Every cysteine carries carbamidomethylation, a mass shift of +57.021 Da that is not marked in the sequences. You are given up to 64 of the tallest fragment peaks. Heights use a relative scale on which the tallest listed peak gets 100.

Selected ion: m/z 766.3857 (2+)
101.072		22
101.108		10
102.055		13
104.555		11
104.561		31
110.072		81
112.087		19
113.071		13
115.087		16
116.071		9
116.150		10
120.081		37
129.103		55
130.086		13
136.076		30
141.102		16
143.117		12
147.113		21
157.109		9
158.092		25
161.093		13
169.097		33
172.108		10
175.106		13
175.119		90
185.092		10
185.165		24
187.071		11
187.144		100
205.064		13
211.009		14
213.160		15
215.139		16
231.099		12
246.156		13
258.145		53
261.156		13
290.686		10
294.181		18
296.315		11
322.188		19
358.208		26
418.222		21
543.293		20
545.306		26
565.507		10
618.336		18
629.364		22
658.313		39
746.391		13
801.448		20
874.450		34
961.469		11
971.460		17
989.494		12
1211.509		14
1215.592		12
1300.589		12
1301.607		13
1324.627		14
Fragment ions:
ion	m/z
imm Q	101.072
imm R-NH3	112.087
imm F	120.081
y_1-H2O	157.109
y_1-NH3	158.092
y_1	175.119
a_2	187.144
b_2	215.139
y_2	246.156
b_5	543.293
y_6	618.336
b_6	658.313
y_7	746.391
y_8	874.450
b_9	971.460
y_9	989.494
b_11	1215.592
y_12-NH3	1300.589
Peptide: TIGRDDQQGPFAAR
Estimated probability: 0.99
Calculated mass: 1530.7539 Da; Backbone bonds with an ion: 9 of 13; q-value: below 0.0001; Protein: Leucine-specific-binding protein LivK (L490_2724, A0ABR4RJF3); Position in protein: 144-157; Organism: Bordetella bronchiseptica; Order not fixed by the main ion series: T1-I2, G3-D5, P10-F11

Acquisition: The sample was taken from Bordetella bronchiseptica. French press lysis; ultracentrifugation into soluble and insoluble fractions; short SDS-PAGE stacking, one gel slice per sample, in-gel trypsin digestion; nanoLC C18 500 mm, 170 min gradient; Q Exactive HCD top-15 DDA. Sample conditions: material: cells; medium: Stainer-Scholte medium. Digestion: trypsin. Measurements were performed with Q Exactive as the instrument.